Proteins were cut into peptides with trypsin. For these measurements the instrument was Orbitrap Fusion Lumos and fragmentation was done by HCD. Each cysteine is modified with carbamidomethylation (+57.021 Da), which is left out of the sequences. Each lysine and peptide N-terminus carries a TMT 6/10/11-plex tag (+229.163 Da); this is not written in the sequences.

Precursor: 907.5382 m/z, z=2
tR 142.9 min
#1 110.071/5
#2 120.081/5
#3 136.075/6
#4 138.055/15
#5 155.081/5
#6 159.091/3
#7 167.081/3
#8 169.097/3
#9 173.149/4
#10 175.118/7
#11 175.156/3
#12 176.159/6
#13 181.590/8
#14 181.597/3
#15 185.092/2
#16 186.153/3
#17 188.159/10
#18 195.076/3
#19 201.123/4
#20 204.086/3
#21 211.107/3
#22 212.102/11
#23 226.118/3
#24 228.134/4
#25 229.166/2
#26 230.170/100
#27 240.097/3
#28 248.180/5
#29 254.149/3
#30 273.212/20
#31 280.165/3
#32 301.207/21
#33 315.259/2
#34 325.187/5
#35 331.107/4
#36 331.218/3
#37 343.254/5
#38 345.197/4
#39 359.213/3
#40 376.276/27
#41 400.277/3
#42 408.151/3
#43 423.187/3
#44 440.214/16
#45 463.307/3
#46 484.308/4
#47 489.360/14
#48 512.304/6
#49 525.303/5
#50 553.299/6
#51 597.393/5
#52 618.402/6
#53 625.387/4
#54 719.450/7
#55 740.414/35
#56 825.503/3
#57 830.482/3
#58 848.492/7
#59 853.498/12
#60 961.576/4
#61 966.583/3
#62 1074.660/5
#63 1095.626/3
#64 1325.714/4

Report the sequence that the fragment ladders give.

In neutral form, the 2+ precursor at m/z 907.5382 has a mass of 1813.062 Da.

y series, read from the C-terminus, starting from water plus a proton (19.018):
y1 376.276: +357.258 = K(+229.16)
y2 489.360: +113.084 = L/I
y3 618.402: +129.042 = E
y4 719.450: +101.048 = T
y5 848.492: +129.042 = E
y6 961.576: +113.084 = L/I
y7 1074.660: +113.084 = L/I
From the final y ion to the whole peptide (MH+): 739.41 = a gap, left open

b ladder from the N-terminus, baseline proton = 1.007:
b1 301.207: +300.200 = A with the terminal +229.16
b3 512.304: +211.097 = a gap, perhaps N + P
b4 625.387: +113.083 = L/I
b5 740.414: +115.027 = D
b6 853.498: +113.084 = L/I
b7 966.583: +113.085 = L/I
b8 1095.626: +129.043 = E
b10 1325.714: +230.088 = a gap, perhaps E + T
(MH+ - H2O) less the final b ion: 470.34 = a gap, perhaps K(+229.16) + L/I

Partial sequence: A<gap 211.097>LDLLETELK. Each L may be isoleucine.

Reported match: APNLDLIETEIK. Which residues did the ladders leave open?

211.097: PN, 211.096 by calculation
Calculated mass 1813.060 Da; observed 1813.062 Da.

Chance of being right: 0.99
Peaks accounted for:
cleaved tag: 230.170
b5: 740.414
y1: 376.276
b1: 301.207
a1: 273.212
PNLD internal: 440.214
y2: 489.360
b6: 853.498
y4: 719.450
y5: 848.492
b3: 512.304
PNLDL internal: 553.299
y3: 618.402
a4: 597.393
PNL internal: 325.187
y7: 1074.660
y6: 961.576
b4: 625.387
a3: 484.308
b10: 1325.714
b7: 966.583
b8: 1095.626
y5-H2O: 830.482
a6: 825.503